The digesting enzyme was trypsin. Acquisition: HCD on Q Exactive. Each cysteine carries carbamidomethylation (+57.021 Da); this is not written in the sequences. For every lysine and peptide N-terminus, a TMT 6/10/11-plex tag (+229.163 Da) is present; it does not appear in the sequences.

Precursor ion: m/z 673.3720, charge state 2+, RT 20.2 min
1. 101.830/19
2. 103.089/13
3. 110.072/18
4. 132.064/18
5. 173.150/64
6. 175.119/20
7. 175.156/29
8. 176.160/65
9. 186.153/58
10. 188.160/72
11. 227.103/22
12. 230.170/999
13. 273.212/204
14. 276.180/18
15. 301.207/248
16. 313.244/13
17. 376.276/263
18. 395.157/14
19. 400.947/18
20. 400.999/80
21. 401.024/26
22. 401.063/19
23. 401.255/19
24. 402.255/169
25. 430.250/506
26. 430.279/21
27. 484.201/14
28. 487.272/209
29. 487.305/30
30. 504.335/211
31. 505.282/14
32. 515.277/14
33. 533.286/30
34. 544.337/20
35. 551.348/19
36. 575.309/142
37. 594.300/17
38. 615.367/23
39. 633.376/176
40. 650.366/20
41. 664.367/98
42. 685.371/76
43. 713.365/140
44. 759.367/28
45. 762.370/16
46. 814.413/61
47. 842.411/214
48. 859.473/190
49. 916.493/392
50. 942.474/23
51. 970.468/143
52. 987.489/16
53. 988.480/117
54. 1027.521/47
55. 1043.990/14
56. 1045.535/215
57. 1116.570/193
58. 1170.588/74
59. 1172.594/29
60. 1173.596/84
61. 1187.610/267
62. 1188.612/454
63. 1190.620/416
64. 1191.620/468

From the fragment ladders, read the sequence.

At charge 2+, a precursor m/z of 673.3720 gives a neutral mass of 1344.729 Da.

y ions read from the C-terminal end; the starting point is water plus a proton (19.018):
y1 376.276: +357.258 = K(+229.16)
y2 504.335: +128.059 = Q
y3 633.376: +129.041 = E
y5 859.473: +226.097 = maybe E + P; order not shown
y6 916.493: +57.020 = G
y7 1045.535: +129.042 = E
MH+ - last y ion: 300.20 = A with the terminal +229.16

b ladder, read from the N-terminal end, beginning with a proton (1.007):
b1 301.207: +300.200 = A with the terminal +229.16
b2 430.250: +129.043 = E
b3 487.272: +57.022 = G
b5 713.365: +226.093 = maybe E + P; order not shown
b6 842.411: +129.046 = E
b7 970.468: +128.057 = Q
The last b ion falls 357.26 short of MH+ minus water, which corresponds to K(+229.16)

The steps fix AEG[226.093]EQK, where a mass stands for residues that they leave open.

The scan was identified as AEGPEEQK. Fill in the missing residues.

PE weighs 226.095, for the gap of 226.093.
Peptide mass: 1344.729 Da (calculated).

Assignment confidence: confident, 99%
Interpreted peaks:
mz,ion
227.103,internal PE
230.170,tag ion
273.212,a1
301.207,b1
376.276,y1
402.255,a2
430.250,b2
484.201,internal PEEQ
487.272,b3
487.305,y2-17
504.335,y2
615.367,y3-18
633.376,y3
664.367,parent-18(2+)
685.371,a5
713.365,b5
814.413,a6
842.411,b6
859.473,y5
916.493,y6
942.474,a7
970.468,b7
1027.521,y7-18
1045.535,y7